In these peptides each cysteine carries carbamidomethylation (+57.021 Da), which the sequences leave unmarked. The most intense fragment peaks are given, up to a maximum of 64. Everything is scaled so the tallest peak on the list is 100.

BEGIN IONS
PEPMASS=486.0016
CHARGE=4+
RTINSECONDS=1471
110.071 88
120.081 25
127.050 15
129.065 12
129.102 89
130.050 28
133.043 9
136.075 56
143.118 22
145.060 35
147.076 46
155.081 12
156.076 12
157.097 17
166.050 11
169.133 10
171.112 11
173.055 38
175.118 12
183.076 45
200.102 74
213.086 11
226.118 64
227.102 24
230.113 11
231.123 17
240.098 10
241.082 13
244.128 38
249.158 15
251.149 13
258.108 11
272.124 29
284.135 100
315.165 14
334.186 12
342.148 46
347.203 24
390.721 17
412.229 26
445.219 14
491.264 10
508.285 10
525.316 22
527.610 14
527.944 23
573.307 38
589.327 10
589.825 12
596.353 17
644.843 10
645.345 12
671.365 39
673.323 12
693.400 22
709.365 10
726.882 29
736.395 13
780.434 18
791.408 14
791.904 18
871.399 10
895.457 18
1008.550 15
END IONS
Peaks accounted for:
y1 147.076
y2 284.135
y3 412.229
y4 525.316
y5 596.353
y6 693.400
y6++ 347.203
y7 780.434
y7++ 390.721
y8 895.457
y9 1008.550
y10++ 573.307
y12++ 671.365
b2 173.055
b3 272.124
b13++ 673.323
y1-H2O 129.065
y1-NH3 130.050
y4-NH3 508.285
y13-H2O++ 726.882
y14-NH3++ 791.408
a2 145.060
a3 244.128
internal GV-CO 129.102
internal VA-CO 143.118
internal GV 157.097
internal VA 171.112
internal AQ 200.102
internal EP 227.102
internal QE-CO 230.113
internal QE-H2O 240.098
internal HL 251.149
internal QE 258.108
internal PVH 334.186
immonium H 110.071
y14-NH3++ iso1 791.904
Proposed sequence: N[Deamidated]GVAQEPVHLDSPAIKHQ, probability 0.99
Formula: C84H133N25O28
Theoretical neutral mass: 1939.9752 Da
Error: +1.1 ppm
Cleavages seen: 13 of 17
Protein: Alpha-1B-glycoprotein (A1BG, P04217)
Position in protein: 63-80
Order not shown by the fragments: N1-G2, A4-E6, P7-V8

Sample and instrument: The sample was sourced from Homo sapiens. Experimental condition: material: urine; clinical group: healthy; extract: protein fraction (ultrafiltration retentate, digested); fraction: fraction 6; method: LC-MS/MS, Q Exactive. Fragmentation: HCD.